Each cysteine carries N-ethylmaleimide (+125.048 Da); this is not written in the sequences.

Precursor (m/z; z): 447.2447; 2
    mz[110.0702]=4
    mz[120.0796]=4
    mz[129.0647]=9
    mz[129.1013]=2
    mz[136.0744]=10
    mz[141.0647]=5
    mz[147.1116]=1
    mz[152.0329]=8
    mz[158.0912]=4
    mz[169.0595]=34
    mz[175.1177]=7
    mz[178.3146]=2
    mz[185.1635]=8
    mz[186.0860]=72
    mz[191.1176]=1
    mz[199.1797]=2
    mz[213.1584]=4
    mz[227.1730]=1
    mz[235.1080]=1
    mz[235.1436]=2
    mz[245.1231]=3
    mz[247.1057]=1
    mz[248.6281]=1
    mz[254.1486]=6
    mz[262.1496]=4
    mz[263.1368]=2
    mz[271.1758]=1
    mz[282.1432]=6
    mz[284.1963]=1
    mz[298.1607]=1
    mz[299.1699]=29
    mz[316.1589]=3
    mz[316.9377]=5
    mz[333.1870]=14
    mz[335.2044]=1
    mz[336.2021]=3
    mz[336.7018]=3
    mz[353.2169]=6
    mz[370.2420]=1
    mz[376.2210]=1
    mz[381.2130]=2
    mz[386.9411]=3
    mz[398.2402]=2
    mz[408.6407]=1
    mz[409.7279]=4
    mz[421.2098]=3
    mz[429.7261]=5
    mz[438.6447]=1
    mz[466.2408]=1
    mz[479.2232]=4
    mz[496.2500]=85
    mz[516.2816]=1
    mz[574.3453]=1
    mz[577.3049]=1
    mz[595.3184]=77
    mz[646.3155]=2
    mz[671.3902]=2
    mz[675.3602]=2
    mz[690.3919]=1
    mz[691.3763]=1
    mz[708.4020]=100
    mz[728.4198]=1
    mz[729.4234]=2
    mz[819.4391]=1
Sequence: GQLVYASR (prob. 0.99)
PTMs: none; Formula: C39H64N12O12; Calculated mass: 892.4767 Da; Precursor error: -2.0 ppm; Intensity explained: 84%; Cleavages seen: 6 of 7; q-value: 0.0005; Precursor neutral mass: 892.475 Da
Marked peaks: 175.1177 y(1) +R; 262.1496 y(2) +S; 333.1870 y(3) +A; 496.2500 y(4) +Y; 248.6281 y(4)^2; 595.3184 y(5) +V; 298.1607 y(5)^2; 708.4020 y(6) +L; 186.0860 b(2) +GQ; 299.1699 b(3) +L; 398.2402 b(4) +V; 245.1231 y(2)-17; 316.1589 y(3)-17; 479.2232 y(4)-17; 577.3049 y(5)-18; 690.3919 y(6)-18; 691.3763 y(6)-17; 819.4391 y(7)-17; 409.7279 y(7)-18^2; 169.0595 b(2)-17; 282.1432 b(3)-17; 381.2130 b(4)-17; 158.0912 a(2); 271.1758 a(3); 370.2420 a(4); 185.1635 LV-28 internal; 213.1584 LV internal; 235.1080 YA internal; 235.1436 VY-28 internal; 263.1368 VY internal; 376.2210 LVY internal; 136.0744 imm. Y

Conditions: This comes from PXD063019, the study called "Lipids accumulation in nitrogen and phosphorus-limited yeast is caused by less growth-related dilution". The study covers Yarrowia lipolytica and Rhodotorula toruloides. Recorded for this sample: strain: IFO0880; material: cells; method: label-free data-dependent acquisition, Orbitrap Fusion Lumos. Proteins were proteolysed with trypsin. Fragmentation | HCD.